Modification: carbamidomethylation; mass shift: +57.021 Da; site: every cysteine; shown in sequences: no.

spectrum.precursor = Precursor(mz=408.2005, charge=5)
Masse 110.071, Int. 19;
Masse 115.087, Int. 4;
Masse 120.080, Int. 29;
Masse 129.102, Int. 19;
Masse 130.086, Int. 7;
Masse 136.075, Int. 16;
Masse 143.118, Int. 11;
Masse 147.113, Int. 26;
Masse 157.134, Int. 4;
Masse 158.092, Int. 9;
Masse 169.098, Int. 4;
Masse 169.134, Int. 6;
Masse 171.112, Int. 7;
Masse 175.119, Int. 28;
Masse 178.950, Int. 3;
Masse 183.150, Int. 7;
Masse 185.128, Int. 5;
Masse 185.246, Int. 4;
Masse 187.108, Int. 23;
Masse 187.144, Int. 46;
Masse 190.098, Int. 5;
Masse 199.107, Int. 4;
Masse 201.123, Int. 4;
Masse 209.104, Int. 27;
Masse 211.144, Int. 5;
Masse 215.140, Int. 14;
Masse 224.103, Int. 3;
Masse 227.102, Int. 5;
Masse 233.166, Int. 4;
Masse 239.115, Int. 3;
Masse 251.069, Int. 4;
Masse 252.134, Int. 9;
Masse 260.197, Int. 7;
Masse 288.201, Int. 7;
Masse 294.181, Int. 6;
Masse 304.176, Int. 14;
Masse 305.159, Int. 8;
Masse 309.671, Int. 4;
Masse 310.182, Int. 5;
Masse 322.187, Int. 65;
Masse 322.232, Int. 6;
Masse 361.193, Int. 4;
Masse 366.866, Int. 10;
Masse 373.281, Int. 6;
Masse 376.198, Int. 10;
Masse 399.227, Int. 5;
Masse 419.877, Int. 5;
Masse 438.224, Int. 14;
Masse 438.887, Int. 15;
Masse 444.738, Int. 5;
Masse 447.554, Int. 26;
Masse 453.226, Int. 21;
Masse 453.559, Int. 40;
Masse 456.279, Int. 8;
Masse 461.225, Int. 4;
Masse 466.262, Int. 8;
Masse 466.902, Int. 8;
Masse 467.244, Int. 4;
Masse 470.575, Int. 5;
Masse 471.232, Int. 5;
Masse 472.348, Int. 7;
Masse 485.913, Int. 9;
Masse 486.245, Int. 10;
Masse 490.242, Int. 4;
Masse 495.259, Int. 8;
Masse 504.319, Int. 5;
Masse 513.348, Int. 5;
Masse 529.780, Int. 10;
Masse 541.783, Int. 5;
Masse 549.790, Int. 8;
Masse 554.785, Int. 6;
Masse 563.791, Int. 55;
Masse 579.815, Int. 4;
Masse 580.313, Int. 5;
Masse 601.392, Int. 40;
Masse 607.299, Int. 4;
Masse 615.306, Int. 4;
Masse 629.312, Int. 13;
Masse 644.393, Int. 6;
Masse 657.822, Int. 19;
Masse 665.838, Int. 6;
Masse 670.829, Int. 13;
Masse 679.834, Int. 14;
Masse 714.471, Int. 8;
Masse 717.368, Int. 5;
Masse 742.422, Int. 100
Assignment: ARFDRLETHMTPEMFR
Match confidence: firm
Modifications: none; Formula: C88H137N27O25S2; Calculated monoisotopic mass: 2035.9720 Da; Error: -2.9 ppm; Cleavages seen: 10 of 15; Residues the ladder does not order: A1-D4, R5-E7
Annotated peaks: 110.071 = immonium H | 120.080 = immonium F | 158.092 = y1-NH3+ | 175.119 = y1+ | 304.176 = y2-H2O+ | 305.159 = y2-NH3+ | 322.187 = y2+ | 376.198 = b9+++ | 419.877 = b10+++ | 444.738 = b7++ | 453.226 = y3+ | 453.559 = b11+++ | 485.913 = b12+++ | 486.245 = b12+++ isotope | 490.242 = b4+ | 495.259 = b8++ | 554.785 = b9-H2O++ | 563.791 = b9++ | 629.312 = b10++ | 670.829 = b11-H2O++ | 679.834 = b11++

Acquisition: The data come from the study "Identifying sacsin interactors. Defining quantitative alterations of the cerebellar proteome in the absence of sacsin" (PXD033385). The study covers Homo sapiens and Mus musculus. Sample conditions: strain: C57BL/6; material: cerebellum; genotype: Sacs knockout; extract: whole tissue lysate (8 M urea); method: Orbitrap Exploris 480. The peptides come from proteins digested with trypsin. Fragmented using HCD.